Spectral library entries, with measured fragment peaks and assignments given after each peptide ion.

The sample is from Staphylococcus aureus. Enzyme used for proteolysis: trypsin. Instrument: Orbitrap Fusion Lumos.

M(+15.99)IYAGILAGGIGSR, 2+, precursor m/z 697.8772
```
110.071  2
110.796  1
120.080  3
129.065  1 internal AG
129.102  3
130.086  1
136.075  4 Imm-Y
142.403  1
143.117  2
157.133  1
159.076  1
159.844  1
169.060  2
169.133  8
171.149  2
175.118  3 y1
181.060  1
186.087  5 internal AGG
187.072  2
187.107  5
197.128  4 b2-CH4SO
200.138  4
201.123  2
204.135  3
215.102  5
215.139  2
221.127  2
228.134  2 internal GGI
233.106  2
233.131  40 a2
239.095  2
242.185  2
261.126  17 b2
262.087  2
275.169  2
284.197  3 internal GIL
314.171  3
319.172  2 y3
360.191  4 b3-CH4SO
368.074  2
382.061  2
424.190  16 b3
477.226  2
489.280  2 y5
495.237  2
501.278  5
546.300  11 y6
552.250  3 b5
617.337  16 y7
665.755  2
690.303  2
722.308  6
730.422  31 y8
738.387  4
757.382  8
802.387  3
843.504  7 y9
870.469  7
900.528  59 y10
917.663  2
924.408  3
971.563  64 y11
983.552  5
1112.596  3
1134.626  100 y12
1226.541  3
1247.731  5
1257.686  7
1429.655  13
```
How sure: 0.99

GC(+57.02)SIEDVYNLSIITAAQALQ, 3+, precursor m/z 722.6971
```
130.050  49 y1-NH3
136.076  13 Imm-Y
147.077  100 y1
173.093  9 internal TA
173.129  9 internal SI-CO
190.065  7 a2
196.072  8
197.129  4 internal IT-H2O
200.104  24 internal AQ
201.034  9
201.124  8 internal SI
214.083  16
215.104  5 internal DV
215.139  5 internal IT
218.060  23 b2
243.136  5 y2-NH3
260.162  33 y2
268.167  7 internal ITA-H2O
271.141  41 internal AAQ
278.115  11 internal YN
286.177  4 internal ITA
287.082  25 b3-H2O
297.158  9
305.093  20 b3
310.214  5
313.189  9 y3-H2O
331.199  7 y3
339.205  5
342.179  12 internal AAQA
354.179  5
356.230  4
357.215  7 internal ITAA
372.186  18
377.185  6 internal VYN
384.226  11 internal AQAL
400.168  19 b4-H2O
410.243  10
418.178  5 b4
425.218  11
427.188  5
428.255  7 internal NLSI
441.248  5 y4-H2O
443.226  24
445.196  9 internal SIED
455.265  12
459.257  6 y4
460.223  6
485.275  9
486.296  5
487.254  7
511.287  4
526.255  9
529.213  5 b5-H2O
530.302  5 y5
538.302  19
544.264  4
547.221  6 b5
556.313  32
573.307  6
605.297  6
644.238  10 b6-H2O
662.254  7 b6
663.317  9
669.396  15
689.323  6
716.321  9
717.312  5
733.322  5 a7
734.339  13
738.422  7
743.310  19 b7-H2O
756.426  8
761.320  29 b7
762.337  4
763.388  8
787.425  5
803.364  6
804.353  7
906.376  7 b8-H2O
916.444  16
924.384  17 b8
934.462  10
983.553  4
993.419  4
1004.483  5
1005.524  8
1020.430  6
1021.409  9 b9-NH3
1030.528  5
1038.428  16 b9
1134.486  9 b10-NH3
1146.617  7
1151.510  18 b10
1203.515  10
1220.536  41 b11-H2O
1238.551  12 b11
1239.538  7
1333.617  20 b12-H2O
1335.606  6
1351.631  8 b12
```
How sure: 0.99